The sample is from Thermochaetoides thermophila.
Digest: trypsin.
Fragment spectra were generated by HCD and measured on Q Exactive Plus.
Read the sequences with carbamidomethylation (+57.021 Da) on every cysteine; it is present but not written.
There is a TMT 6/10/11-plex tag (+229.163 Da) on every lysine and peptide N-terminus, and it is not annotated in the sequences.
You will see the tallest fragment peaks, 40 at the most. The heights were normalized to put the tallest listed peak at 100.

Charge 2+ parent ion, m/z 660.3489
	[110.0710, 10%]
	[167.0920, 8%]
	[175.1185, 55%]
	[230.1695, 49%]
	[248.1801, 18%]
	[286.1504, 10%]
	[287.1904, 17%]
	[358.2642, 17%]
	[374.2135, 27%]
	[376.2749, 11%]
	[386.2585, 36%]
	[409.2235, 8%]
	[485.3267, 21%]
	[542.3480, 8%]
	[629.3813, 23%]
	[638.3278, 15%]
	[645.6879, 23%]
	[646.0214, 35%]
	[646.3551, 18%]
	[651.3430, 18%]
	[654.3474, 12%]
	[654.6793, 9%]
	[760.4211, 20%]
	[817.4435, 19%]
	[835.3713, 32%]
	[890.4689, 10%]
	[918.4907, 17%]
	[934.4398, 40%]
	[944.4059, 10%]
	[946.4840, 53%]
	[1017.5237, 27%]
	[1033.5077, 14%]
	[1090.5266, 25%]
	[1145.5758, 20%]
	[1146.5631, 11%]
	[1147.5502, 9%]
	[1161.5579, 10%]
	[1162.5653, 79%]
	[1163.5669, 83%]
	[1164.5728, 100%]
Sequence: GVVGSMGEAQR (0.99)
Modified residues: only the fixed ones
Chemical formula: C51[13C]4H95N16[15N]O18S
Calculated mass: 1318.6866 Da
Bond coverage: 10 of 10
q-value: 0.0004
Source protein: LAA1-like C-terminal TPR repeats domain-containing protein (CTHT_0027080, G0S6W2)
Location: 2028-2038
Species: Chaetomium thermophilum
Precursor neutral mass: 1318.683 Da
Ion assignments:
	[110.0710, 10%] = unknown
	[167.0920, 8%] = unknown
	[175.1185, 55%] = y1
	[230.1695, 49%] = intact tag
	[248.1801, 18%] = unknown
	[286.1504, 10%] = y2-NH3
	[287.1904, 17%] = b1
	[358.2642, 17%] = a2
	[374.2135, 27%] = y3
	[376.2749, 11%] = unknown
	[386.2585, 36%] = b2
	[409.2235, 8%] = unknown
	[485.3267, 21%] = b3
	[542.3480, 8%] = b4
	[629.3813, 23%] = b5
	[638.3278, 15%] = unknown
	[645.6879, 23%] = unknown
	[646.0214, 35%] = unknown
	[646.3551, 18%] = unknown
	[651.3430, 18%] = parent-H2O 2+
	[654.3474, 12%] = unknown
	[654.6793, 9%] = unknown
	[760.4211, 20%] = b6
	[817.4435, 19%] = b7
	[835.3713, 32%] = y8
	[890.4689, 10%] = unknown
	[918.4907, 17%] = a8
	[934.4398, 40%] = y9
	[944.4059, 10%] = unknown
	[946.4840, 53%] = b8
	[1017.5237, 27%] = b9
	[1033.5077, 14%] = y10
	[1090.5266, 25%] = unknown
	[1145.5758, 20%] = b10
	[1146.5631, 11%] = unknown
	[1147.5502, 9%] = unknown
	[1161.5579, 10%] = unknown
	[1162.5653, 79%] = unknown
	[1163.5669, 83%] = unknown
	[1164.5728, 100%] = unknown